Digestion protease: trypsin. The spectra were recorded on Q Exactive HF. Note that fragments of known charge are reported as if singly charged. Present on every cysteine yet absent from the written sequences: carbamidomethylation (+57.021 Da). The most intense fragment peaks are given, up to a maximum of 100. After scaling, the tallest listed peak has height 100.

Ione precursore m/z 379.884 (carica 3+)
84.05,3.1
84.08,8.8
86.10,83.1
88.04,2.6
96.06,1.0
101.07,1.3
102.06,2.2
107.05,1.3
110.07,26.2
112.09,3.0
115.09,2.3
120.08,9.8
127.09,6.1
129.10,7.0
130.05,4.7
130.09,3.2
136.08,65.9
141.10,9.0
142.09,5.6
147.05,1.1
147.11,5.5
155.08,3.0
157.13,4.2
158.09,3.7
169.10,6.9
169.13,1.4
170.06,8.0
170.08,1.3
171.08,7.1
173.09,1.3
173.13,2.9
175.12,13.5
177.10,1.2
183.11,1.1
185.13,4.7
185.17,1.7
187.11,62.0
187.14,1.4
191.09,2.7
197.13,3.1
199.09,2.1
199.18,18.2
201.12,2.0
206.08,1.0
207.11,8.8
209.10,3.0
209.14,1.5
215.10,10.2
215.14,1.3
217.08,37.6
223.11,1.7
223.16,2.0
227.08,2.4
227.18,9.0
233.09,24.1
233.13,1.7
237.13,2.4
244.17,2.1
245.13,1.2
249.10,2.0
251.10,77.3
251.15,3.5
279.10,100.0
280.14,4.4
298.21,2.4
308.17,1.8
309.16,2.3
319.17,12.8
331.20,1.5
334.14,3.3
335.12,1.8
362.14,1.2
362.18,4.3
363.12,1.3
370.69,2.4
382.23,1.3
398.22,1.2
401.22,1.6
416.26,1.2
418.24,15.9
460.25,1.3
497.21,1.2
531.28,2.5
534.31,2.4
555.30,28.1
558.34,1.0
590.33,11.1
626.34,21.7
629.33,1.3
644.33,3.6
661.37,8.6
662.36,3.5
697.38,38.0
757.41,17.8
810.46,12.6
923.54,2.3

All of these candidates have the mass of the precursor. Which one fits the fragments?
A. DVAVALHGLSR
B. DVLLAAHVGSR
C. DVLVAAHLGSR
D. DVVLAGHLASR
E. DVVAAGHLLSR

B = DVLLAAHVGSR.

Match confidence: 99%
Peak assignments: imm(L/I) 86.10; a(2) 187.11; y(7) 697.38; y(5) 555.30; imm(H) 110.07; y(6) 626.34; y(4) 418.24; y(1) 175.12; y(3) 319.17; y(8) 810.46; b(2) 215.10; int(AAH) 280.14; y(1)-17 158.09; imm(R-17) 112.09; a(1) 88.04; int(LLA) 298.21; y(9) 923.54; int(AHV) 308.17; y(4)-17 401.22; y(2)-17 245.13